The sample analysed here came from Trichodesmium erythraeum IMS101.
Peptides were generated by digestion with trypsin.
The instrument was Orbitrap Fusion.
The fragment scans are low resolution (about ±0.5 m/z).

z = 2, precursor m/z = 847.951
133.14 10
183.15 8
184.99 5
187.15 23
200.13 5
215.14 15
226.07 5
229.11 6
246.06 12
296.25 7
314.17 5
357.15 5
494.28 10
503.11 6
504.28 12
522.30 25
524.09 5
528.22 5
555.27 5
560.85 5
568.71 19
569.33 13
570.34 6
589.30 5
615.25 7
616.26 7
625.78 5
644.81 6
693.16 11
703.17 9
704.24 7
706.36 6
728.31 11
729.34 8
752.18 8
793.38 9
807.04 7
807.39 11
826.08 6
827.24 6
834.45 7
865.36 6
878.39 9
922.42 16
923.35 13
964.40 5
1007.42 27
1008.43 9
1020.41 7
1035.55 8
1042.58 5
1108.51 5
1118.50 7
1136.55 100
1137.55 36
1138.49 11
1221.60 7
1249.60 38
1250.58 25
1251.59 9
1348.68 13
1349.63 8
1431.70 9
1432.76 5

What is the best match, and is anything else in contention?
TIGIHPSTAEELVTLN [99%]

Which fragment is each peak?
y1+	133.14
y2+	246.06
b2+	215.14
b5+	522.30
b7+	706.36
b8+	807.39
b9+	878.39
b10+	1007.42
b11+	1136.55
b11++	568.71
b12+	1249.60
b13+	1348.68
y2-NH3+	229.11
b5-H2O+	504.28
b11-H2O+	1118.50
b14-H2O+	1431.70
a2+	187.15
a4+	357.15
a5+	494.28
a11+	1108.51
a12+	1221.60
b10+ 13C	1008.43
b11+ 13C	1137.55
b12+ 13C	1250.58
b13+ 13C	1349.63
b14-H2O+ 13C	1432.76

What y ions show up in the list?
y1 and y2.